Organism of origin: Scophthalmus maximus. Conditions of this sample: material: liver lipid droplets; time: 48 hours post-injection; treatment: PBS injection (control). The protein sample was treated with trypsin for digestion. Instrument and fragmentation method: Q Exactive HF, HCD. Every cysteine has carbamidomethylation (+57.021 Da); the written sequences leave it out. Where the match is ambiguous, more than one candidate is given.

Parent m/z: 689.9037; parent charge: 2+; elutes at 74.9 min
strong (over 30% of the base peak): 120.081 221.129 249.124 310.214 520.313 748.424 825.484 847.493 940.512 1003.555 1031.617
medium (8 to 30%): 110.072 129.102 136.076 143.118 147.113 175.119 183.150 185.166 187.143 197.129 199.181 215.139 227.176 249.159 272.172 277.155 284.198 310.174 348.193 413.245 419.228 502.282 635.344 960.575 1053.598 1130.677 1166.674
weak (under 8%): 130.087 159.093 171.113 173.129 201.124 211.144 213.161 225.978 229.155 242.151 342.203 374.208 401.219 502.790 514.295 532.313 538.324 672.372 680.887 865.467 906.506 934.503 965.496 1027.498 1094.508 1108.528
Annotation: y1 +K 147.11 | y2 +Y 310.17 | y4 +PI 520.31 | y5 +D 635.34 | y6 +L 748.42 | y7 +V 847.49 | y8 +L 960.58 | y9 +A 1031.62 | y10 +V 1130.68 | b2 +TF 249.12 | b3 +V 348.19 | b4 +A 419.23 | b5 +L 532.31 | y1-H2O 129.10 | y1-NH3 130.09 | b4-H2O 401.22 | b5-H2O 514.30 | a2 221.13 | int(VA-CO) 143.12 | int(VA) 171.11 | int(PI-CO) 183.15 | int(LV-CO) 185.17 | int(PI) 211.14 | int(LV) 213.16 | int(IY-CO) 249.16 | int(IY) 277.16 | int(VAL) 284.20 | int(PIY) 374.21 | imm(F) 120.08 | imm(Y) 136.08
Candidates:
- TFVALVLDPIYK [0.99]
Molecular formula: C68H107N13O17 | Calculated mass: 1377.7908 Da | Precursor error: +1.5 ppm | Explained intensity: 56% | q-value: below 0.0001 | Neutral mass: 1377.793 Da | Order not shown by the fragments: T1-F2, P9-I10